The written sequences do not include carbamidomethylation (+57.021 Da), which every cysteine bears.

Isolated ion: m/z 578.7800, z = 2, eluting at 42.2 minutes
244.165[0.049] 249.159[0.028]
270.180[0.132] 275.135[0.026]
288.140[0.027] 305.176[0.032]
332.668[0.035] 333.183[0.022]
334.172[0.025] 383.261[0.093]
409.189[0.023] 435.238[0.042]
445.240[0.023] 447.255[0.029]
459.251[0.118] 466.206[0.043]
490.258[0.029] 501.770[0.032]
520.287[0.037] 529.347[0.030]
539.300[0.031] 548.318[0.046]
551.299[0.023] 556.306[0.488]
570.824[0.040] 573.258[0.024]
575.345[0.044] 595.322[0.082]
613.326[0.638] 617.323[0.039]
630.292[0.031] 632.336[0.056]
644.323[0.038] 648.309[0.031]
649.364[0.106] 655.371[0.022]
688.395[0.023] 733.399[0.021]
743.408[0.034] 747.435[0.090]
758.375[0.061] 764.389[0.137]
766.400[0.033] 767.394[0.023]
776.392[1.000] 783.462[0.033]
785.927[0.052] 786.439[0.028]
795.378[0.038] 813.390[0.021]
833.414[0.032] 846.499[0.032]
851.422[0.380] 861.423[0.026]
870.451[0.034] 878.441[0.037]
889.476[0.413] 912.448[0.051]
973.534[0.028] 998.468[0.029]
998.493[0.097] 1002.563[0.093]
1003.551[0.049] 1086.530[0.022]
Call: ASFSDTLRPY
Confidence in the match: high, 99%
PTMs: none; Theoretical neutral mass: 1155.5560 Da; Matched intensity: 17%; Bonds covered: 7 of 9; From protein: E3 ubiquitin-protein ligase TRIM38 (TRIM38, O00635); Protein positions: 440-449; Organism: Homo sapiens; Peptide ends: one end was not made by the enzyme; Stretches of unproven order: A1-S2, P9-Y10
Peak identities:
* 851.42 = y7+
* 764.39 = y6+
* 649.36 = y5+
* 998.49 = y8+
* 632.34 = y5-NH3+
* 548.32 = y4+
* 435.24 = y3+
* 878.44 = b8+
* 833.41 = y7-H2O+

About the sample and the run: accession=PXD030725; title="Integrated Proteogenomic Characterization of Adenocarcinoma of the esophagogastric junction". Source species: Homo sapiens. The protease used was trypsin. The experiment used autoflex as its mass spectrometer.